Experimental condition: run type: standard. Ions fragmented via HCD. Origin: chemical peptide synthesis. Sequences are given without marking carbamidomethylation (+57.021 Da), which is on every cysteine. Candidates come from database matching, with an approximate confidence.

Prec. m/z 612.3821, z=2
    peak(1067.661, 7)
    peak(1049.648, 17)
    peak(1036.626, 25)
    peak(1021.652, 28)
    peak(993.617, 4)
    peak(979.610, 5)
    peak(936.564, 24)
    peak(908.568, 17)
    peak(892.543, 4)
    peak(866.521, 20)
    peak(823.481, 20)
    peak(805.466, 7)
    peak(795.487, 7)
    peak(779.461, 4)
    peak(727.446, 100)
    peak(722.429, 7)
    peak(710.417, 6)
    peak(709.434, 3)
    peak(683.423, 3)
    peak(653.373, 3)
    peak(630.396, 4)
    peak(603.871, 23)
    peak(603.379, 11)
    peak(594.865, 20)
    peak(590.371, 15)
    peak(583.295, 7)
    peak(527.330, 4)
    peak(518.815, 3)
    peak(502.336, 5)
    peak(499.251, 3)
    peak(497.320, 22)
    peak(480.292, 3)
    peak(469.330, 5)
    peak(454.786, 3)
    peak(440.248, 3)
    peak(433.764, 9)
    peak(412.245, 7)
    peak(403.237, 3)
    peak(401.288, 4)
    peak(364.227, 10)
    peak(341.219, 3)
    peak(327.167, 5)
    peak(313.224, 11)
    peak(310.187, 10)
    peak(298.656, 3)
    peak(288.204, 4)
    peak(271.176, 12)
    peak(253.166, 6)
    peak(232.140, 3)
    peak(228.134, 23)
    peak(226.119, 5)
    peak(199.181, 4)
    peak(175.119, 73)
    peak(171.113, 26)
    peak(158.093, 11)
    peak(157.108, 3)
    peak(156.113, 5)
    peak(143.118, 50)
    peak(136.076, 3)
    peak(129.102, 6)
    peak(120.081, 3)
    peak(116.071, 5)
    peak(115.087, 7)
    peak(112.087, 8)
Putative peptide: GLGLRPQTLLR, 0.99
PTMs: none
Molecular formula: C54H98N18O14
Calculated monoisotopic mass: 1222.7510 Da
Precursor mass error: -1.1 ppm
Intensity explained: 83%
Residues whose order the peaks leave open: G1-L2
Ions assigned:
    peak(1067.661, 7) "unknown"
    peak(1049.648, 17) "b(10)"
    peak(1036.626, 25) "y(9)-17"
    peak(1021.652, 28) "a(10)"
    peak(993.617, 4) "unknown"
    peak(979.610, 5) "y(8)-17"
    peak(936.564, 24) "b(9)"
    peak(908.568, 17) "a(9)"
    peak(892.543, 4) "unknown"
    peak(866.521, 20) "y(7)-17"
    peak(823.481, 20) "b(8)"
    peak(805.466, 7) "b(8)-18"
    peak(795.487, 7) "a(8)"
    peak(779.461, 4) "unknown"
    peak(727.446, 100) "y(6)"
    peak(722.429, 7) "b(7)"
    peak(710.417, 6) "y(6)-17"
    peak(709.434, 3) "y(6)-18"
    peak(683.423, 3) "unknown"
    peak(653.373, 3) "unknown"
    peak(630.396, 4) "y(5)"
    peak(603.871, 23) "p-17^2"
    peak(603.379, 11) "p-18^2"
    peak(594.865, 20) "unknown"
    peak(590.371, 15) "unknown"
    peak(583.295, 7) "unknown"
    peak(527.330, 4) "y(9)^2"
    peak(518.815, 3) "y(9)-17^2"
    peak(502.336, 5) "y(4)"
    peak(499.251, 3) "unknown"
    peak(497.320, 22) "b(5)"
    peak(480.292, 3) "b(5)-17"
    peak(469.330, 5) "unknown"
    peak(454.786, 3) "unknown"
    peak(440.248, 3) "PQTL internal"
    peak(433.764, 9) "y(7)-17^2"
    peak(412.245, 7) "b(8)^2"
    peak(403.237, 3) "b(8)-18^2"
    peak(401.288, 4) "y(3)"
    peak(364.227, 10) "y(6)^2"
    peak(341.219, 3) "b(4)"
    peak(327.167, 5) "PQT internal"
    peak(313.224, 11) "a(4)"
    peak(310.187, 10) "unknown"
    peak(298.656, 3) "unknown"
    peak(288.204, 4) "y(2)"
    peak(271.176, 12) "y(2)-17"
    peak(253.166, 6) "unknown"
    peak(232.140, 3) "unknown"
    peak(228.134, 23) "b(3)"
    peak(226.119, 5) "PQ internal"
    peak(199.181, 4) "unknown"
    peak(175.119, 73) "y(1)"
    peak(171.113, 26) "b(2)"
    peak(158.093, 11) "y(1)-17"
    peak(157.108, 3) "y(1)-18"
    peak(156.113, 5) "unknown"
    peak(143.118, 50) "a(2)"
    peak(136.076, 3) "unknown"
    peak(129.102, 6) "unknown"
    peak(120.081, 3) "unknown"
    peak(116.071, 5) "unknown"
    peak(115.087, 7) "unknown"
    peak(112.087, 8) "imm(R-17)"